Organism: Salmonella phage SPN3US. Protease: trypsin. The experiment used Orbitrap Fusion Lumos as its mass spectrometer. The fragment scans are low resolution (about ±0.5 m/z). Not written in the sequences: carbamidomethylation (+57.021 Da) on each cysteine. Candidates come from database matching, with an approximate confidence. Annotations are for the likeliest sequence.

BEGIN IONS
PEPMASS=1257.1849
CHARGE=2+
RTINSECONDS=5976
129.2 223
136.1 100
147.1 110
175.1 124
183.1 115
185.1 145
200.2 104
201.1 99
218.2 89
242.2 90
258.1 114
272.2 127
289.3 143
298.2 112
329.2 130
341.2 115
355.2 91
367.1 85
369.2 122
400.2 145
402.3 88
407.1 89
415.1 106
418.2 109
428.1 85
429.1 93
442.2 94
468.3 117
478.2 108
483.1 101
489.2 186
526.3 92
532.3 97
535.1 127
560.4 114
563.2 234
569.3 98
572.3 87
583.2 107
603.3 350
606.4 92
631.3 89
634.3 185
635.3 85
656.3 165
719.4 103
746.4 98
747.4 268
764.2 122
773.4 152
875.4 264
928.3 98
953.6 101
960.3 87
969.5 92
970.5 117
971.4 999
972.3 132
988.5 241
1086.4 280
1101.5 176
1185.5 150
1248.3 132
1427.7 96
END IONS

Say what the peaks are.
147.1 -> y1, 218.2 -> y2, 289.3 -> y3, 418.2 -> y4, 489.2 -> y5, 603.3 -> y6, 773.4 -> y8, 971.4 -> y10, 1086.4 -> y11, 1185.5 -> y12, 329.2 -> b3, 400.2 -> b4, 563.2 -> b5, 634.3 -> b6, 747.4 -> b7, 875.4 -> b8, 988.5 -> b9, 1101.5 -> b10, 1427.7 -> b13, 183.1 -> b2-NH3, 970.5 -> b9-H2O, 535.1 -> a5, 606.4 -> a6, 719.4 -> a7, 1248.3 -> prec-H2O++, 136.1 -> imm Y, 635.3 -> b6 13C, 972.3 -> y10 13C

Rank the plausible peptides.
KAEAYALQLLNLVDPTGINAEAAK
Est. probability: 99%

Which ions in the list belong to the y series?
y1, y2, y3, y4, y5, y6, y8, y10, y11 and y12.

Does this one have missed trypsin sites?
The peptide has 1, after K1.

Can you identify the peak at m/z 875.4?
m/z 875.4 is due to b8, that is, the first 8 residues (KAEAYALQ), charge 1+.

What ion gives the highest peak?
m/z 971.4 is due to y10, that is, the last 10 residues (PTGINAEAAK), charge 1+.